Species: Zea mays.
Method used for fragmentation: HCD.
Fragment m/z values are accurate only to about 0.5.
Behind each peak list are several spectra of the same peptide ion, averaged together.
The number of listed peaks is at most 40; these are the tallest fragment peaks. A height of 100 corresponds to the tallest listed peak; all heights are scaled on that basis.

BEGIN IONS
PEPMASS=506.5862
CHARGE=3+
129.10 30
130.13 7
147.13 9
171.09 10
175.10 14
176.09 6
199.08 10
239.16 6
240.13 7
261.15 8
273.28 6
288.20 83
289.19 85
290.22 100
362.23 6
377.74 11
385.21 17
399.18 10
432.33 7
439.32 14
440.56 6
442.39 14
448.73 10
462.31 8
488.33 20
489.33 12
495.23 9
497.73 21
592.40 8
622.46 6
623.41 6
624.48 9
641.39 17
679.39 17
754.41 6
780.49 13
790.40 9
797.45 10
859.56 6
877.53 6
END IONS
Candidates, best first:
  KQPTGEPTSTETNK	very high
Formula: C62H104N18O26
Calculated monoisotopic mass: 1516.7369 Da
Intensity explained: 23%
Order not shown by the fragments: K1-E6, T10-E11
Annotation:
* 129.10 = b2(2+) or y1-H2O
* 147.13 = y1
* 239.16 = b2-H2O
* 240.13 = b2-NH3
* 261.15 = y2
* 362.23 = y3
* 439.32 = y8(2+)
* 592.40 = y5
* 622.46 = y12-H2O(2+)
* 641.39 = b6
* 679.39 = y6
* 780.49 = y7
* 859.56 = y8-H2O
* 877.53 = y8